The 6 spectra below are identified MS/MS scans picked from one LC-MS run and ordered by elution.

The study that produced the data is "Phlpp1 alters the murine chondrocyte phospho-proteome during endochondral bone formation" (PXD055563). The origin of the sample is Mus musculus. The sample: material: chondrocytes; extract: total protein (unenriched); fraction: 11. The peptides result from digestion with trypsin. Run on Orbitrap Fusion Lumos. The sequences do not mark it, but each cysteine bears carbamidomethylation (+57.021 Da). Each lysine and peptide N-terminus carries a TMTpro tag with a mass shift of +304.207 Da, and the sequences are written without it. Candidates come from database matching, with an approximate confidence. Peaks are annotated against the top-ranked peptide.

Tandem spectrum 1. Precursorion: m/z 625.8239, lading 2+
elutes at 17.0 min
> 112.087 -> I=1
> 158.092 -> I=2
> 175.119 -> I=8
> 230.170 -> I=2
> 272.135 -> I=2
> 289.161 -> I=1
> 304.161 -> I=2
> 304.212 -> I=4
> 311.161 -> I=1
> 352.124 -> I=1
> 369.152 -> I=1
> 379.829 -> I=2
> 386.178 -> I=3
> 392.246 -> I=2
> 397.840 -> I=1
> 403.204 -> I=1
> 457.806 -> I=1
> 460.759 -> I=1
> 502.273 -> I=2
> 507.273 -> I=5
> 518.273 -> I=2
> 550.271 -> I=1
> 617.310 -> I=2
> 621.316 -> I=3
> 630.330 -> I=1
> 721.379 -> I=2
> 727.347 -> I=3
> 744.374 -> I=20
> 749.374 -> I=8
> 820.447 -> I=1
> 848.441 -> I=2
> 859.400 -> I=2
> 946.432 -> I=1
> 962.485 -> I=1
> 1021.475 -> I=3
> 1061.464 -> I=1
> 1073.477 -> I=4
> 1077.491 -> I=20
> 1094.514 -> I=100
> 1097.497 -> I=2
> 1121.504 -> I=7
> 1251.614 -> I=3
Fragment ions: R-NH3 immonium = 112.087 | y1-NH3 = 158.092 | y1 = 175.119 | y2-NH3 = 272.135 | y2 = 289.161 | y3-NH3 = 386.178 | b1 = 392.246 | y3 = 403.204 | y4 = 502.273 | b2 = 507.273 | parent-NH3^2 = 617.310 | b3 = 621.316 | y5 = 630.330 | a4 = 721.379 | y6-NH3 = 727.347 | y6 = 744.374 | b4 = 749.374 | a5 = 820.447 | b5 = 848.441 | y7 = 859.400 | b6 = 962.485
Proposed peptide: SDNQVNNR
Conf.: 99%

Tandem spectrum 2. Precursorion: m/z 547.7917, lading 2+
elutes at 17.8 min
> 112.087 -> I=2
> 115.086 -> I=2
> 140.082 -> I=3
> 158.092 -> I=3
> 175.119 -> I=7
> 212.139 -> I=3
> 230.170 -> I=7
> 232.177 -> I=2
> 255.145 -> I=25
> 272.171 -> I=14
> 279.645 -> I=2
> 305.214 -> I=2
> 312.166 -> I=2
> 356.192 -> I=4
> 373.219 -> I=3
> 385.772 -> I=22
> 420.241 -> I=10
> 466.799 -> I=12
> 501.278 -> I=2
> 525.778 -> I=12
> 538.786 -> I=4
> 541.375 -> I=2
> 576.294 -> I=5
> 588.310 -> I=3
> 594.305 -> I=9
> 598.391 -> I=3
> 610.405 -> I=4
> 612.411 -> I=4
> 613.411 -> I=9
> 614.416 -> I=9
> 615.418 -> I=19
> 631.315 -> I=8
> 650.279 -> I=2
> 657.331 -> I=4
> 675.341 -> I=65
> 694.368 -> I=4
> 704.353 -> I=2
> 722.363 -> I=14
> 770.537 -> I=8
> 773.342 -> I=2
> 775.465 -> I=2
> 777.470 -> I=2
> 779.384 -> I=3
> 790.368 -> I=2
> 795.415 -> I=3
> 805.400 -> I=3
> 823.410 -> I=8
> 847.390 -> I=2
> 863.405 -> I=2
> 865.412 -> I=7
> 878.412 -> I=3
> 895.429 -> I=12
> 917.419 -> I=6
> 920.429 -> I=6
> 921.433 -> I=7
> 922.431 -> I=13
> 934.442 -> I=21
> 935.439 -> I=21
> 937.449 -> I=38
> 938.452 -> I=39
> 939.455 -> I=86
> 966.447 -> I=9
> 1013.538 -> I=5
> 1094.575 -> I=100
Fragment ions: R-NH3 immonium = 112.087 | y1-NH3 = 158.092 | y1 = 175.119 | y2-NH3 = 255.145 | y2 = 272.171 | intact tag = 305.214 | y3-NH3 = 356.192 | y3 = 373.219 | b1 = 420.241 | y4 = 501.278 | parent-H2O^2 = 538.786 | b3-H2O = 576.294 | y5 = 588.310 | b3 = 594.305 | y6-H2O = 657.331 | y6 = 675.341 | a4 = 694.368 | b4-H2O = 704.353 | b4 = 722.363 | a5 = 795.415 | b5-H2O = 805.400 | b5 = 823.410 | parent = 1094.575
Proposed peptide: DSSQTPR
Conf.: 99%

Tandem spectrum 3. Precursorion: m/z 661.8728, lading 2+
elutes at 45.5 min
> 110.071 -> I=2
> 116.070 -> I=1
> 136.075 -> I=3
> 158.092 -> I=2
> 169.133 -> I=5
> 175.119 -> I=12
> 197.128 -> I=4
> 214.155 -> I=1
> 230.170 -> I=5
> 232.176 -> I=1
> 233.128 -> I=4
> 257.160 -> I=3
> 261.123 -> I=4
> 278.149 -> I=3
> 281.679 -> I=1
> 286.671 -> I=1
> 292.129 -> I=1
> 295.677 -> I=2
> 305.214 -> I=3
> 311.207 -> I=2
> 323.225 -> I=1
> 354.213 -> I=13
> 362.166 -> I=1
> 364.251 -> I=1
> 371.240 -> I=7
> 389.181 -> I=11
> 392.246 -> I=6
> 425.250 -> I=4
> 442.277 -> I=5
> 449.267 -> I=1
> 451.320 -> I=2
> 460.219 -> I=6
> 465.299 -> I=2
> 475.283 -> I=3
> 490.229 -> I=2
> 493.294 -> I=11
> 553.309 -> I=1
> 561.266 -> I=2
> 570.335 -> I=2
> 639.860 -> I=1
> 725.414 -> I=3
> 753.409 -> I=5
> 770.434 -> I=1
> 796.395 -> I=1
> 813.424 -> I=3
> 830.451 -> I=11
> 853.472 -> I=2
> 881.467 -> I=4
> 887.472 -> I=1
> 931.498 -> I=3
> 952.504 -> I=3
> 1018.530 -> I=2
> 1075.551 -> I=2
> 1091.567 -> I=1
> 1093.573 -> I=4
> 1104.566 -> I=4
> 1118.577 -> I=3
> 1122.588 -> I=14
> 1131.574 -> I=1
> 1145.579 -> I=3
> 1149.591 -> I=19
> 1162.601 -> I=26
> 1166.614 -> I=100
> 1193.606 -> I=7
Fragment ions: Y immonium = 136.075 | y1-NH3 = 158.092 | y1 = 175.119 | y2-NH3 = 257.160 | intact tag = 305.214 | y3-NH3 = 354.213 | a1 = 364.251 | y3 = 371.240 | internal-PYQ = 389.181 | b1 = 392.246 | y4-NH3 = 425.250 | y4 = 442.277 | internal-PYQA = 460.219 | a2 = 465.299 | b2-H2O = 475.283 | internal-TPYQ = 490.229 | b2 = 493.294 | y5-NH3 = 553.309 | y5 = 570.335 | a4 = 725.414 | b4 = 753.409 | y7-NH3 = 813.424 | y7 = 830.451 | a5 = 853.472 | b5 = 881.467 | y8 = 931.498 | b6 = 952.504
Proposed peptide: STPYQAPVR
Conf.: 99%

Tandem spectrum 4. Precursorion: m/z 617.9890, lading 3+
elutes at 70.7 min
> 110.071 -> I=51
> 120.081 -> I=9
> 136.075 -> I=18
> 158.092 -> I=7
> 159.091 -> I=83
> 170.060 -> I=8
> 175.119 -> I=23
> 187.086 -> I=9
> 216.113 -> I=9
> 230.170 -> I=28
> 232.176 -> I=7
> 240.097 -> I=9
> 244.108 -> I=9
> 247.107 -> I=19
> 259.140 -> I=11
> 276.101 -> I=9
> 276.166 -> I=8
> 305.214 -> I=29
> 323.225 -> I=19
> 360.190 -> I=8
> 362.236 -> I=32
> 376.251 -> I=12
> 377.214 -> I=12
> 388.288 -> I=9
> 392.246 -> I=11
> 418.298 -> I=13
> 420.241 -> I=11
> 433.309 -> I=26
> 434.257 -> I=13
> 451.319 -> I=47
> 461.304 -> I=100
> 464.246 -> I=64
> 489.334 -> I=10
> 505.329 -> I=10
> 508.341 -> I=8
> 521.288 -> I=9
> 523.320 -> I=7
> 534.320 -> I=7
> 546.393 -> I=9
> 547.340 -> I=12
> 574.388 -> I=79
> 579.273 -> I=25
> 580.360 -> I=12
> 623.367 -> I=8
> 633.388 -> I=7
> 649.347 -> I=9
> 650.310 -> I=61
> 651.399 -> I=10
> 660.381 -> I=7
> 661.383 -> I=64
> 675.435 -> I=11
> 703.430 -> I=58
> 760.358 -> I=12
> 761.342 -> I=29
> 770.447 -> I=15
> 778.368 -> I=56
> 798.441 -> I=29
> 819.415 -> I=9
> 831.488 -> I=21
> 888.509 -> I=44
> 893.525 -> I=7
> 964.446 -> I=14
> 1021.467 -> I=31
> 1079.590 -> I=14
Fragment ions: y1-NH3 = 158.092 | W immonium = 159.091 | y1 = 175.119 | internal-GW-CO = 216.113 | internal-GW = 244.108 | y2-NH3 = 259.140 | y2 = 276.166 | intact tag = 305.214 | y3-NH3 = 360.190 | b1 = 362.236 | y3 = 377.214 | a2 = 433.309 | b2 = 461.304 | y4 = 464.246 | a3 = 546.393 | b3 = 574.388 | y5 = 579.273 | y6 = 650.310 | a4 = 675.435 | b4 = 703.430 | y7-H2O = 760.358 | y7-NH3 = 761.342 | y7 = 778.368 | b5 = 831.488 | b6 = 888.509 | y8 = 964.446 | y9 = 1021.467
Proposed peptide: GVLEQGWQADSTTR
Conf.: 99%
Probably mixed in: ELNHYLEAEK (3+), giving y1 = 451.319 | b2 = 547.340 | y2 = 580.360 | y3 = 651.399 | b3 = 661.383 | b4 = 798.441 | y5 = 893.525

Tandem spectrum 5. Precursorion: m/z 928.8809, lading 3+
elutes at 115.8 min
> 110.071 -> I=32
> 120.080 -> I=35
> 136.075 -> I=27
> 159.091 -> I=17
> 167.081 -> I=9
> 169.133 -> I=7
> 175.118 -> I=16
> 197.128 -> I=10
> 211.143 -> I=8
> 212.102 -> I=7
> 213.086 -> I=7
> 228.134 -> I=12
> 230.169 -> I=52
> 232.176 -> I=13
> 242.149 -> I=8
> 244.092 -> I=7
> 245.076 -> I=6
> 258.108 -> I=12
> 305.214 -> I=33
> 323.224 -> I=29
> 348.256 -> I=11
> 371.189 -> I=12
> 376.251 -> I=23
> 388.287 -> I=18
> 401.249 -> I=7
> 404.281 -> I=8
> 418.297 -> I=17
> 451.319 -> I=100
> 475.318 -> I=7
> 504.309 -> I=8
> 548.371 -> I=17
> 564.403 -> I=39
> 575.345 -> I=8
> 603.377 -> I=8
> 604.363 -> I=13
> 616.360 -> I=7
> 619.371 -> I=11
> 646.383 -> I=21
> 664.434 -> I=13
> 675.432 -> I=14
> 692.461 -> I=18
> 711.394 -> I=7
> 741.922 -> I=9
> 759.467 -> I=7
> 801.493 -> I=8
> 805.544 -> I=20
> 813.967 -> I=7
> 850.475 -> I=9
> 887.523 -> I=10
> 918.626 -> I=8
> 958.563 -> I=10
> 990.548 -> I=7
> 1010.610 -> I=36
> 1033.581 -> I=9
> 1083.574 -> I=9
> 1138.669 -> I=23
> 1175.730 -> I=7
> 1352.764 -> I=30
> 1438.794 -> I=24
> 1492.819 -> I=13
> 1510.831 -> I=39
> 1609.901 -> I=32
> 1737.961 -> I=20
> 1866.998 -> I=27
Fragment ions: internal-QV = 228.134 | internal-LQ = 242.149 | internal-DQ = 244.092 | internal-QE = 258.108 | intact tag = 305.214 | a1 = 348.256 | internal-QEL = 371.189 | b1 = 376.251 | y1 = 451.319 | y2 = 564.403 | b6^2 = 619.371 | y3-NH3 = 675.432 | y3 = 692.461 | b8-H2O^2 = 711.394 | y4 = 805.544 | y5 = 918.626 | b13^2 = 990.548 | b4 = 1010.610 | b5 = 1138.669 | y7 = 1175.730 | b7 = 1352.764 | b9-H2O = 1492.819 | b9 = 1510.831 | b10 = 1609.901 | b11 = 1737.961 | b12 = 1866.998
Proposed peptide: ASKDQVDSAVQELLQLK
Conf.: 99%

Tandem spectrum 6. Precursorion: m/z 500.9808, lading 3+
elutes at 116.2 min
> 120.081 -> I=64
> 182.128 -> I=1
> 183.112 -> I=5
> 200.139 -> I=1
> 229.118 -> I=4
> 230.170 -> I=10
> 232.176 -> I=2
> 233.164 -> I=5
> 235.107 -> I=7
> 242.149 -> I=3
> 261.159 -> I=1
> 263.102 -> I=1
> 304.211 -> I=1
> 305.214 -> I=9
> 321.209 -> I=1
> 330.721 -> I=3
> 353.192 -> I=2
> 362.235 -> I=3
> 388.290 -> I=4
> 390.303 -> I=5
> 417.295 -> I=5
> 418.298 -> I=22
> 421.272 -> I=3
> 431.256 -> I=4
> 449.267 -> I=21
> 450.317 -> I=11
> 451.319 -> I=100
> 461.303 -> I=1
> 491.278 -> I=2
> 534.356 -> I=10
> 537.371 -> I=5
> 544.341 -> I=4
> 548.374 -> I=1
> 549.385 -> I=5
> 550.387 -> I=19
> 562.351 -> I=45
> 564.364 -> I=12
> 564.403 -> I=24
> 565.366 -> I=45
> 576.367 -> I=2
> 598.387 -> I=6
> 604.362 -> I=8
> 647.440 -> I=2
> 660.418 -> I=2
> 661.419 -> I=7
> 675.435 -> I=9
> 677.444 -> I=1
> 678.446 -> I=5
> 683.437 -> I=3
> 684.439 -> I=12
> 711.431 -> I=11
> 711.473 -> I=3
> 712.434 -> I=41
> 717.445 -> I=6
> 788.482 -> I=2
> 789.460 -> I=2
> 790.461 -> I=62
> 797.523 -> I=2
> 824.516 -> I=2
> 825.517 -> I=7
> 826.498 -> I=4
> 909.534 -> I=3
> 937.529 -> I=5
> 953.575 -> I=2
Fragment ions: F immonium = 120.081 | internal-LD = 229.118 | internal-FL-CO = 233.164 | internal-DF-CO = 235.107 | internal-FL = 261.159 | internal-DF = 263.102 | intact tag = 305.214 | b1 = 362.235 | a2 = 421.272 | b2-H2O = 431.256 | b2 = 449.267 | y1 = 451.319 | a3 = 534.356 | b3-H2O = 544.341 | b3 = 562.351 | y2 = 564.403 | a4 = 647.440 | b4 = 675.435 | y3 = 711.473 | b5 = 790.461 | y4 = 826.498 | a6 = 909.534 | b6 = 937.529
Proposed peptide: GSLLDFLK
Conf.: 99%